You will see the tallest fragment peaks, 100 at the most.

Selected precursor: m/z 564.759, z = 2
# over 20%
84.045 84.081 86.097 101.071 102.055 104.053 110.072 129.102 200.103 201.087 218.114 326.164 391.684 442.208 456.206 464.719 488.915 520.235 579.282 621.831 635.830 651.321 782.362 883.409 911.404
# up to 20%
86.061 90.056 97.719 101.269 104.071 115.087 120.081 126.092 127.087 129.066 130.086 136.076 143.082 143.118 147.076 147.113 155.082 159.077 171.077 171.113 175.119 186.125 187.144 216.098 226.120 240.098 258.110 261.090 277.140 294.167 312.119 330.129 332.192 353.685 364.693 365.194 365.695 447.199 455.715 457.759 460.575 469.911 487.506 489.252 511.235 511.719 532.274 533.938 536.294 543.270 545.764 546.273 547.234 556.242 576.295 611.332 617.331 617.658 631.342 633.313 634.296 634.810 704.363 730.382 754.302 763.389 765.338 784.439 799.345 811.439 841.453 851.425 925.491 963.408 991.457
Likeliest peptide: HRLEDMEQA
Posterior probability: 99%
Alternatives: none in contention
Modifications: none
Monoisotopic mass: 1127.5030 Da
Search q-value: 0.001
Protein match: Plasma protease C1 inhibitor (SERPING1, P05155)
Protein positions: 365-373
Protein's organism: Homo sapiens
Termini: one end was not made by the enzyme
Order not fixed by the main ion series: L3-E4
Identified fragments:
84.045  immonium E-H2O
86.097  immonium L/I
90.056  y1
101.071  immonium Q
102.055  immonium E
104.053  immonium M
110.072  immonium H
200.103  y2-H2O
201.087  y2-NH3
218.114  y2
240.098  int EQ-H2O
258.110  int EQ
261.090  int ME
277.140  b2-NH3
294.167  b2
326.164  b5++
330.129  y3-NH3
391.684  b6++
447.199  b7-H2O++
456.206  b7++
511.235  b8-H2O++
511.719  b8-NH3++
520.235  b8++
536.294  b4
556.242  precursor-NH3++
633.313  b5-H2O
634.296  b5-NH3
651.321  b5
765.338  b6-NH3
782.362  b6
883.409  a7
911.404  b7
991.457  y8

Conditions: The sample was sourced from Homo sapiens. Sample details: material: healthy skin; clinical group: healthy volunteer. The protease used was trypsin. The instrument in this experiment was Q Exactive; ions were fragmented by HCD.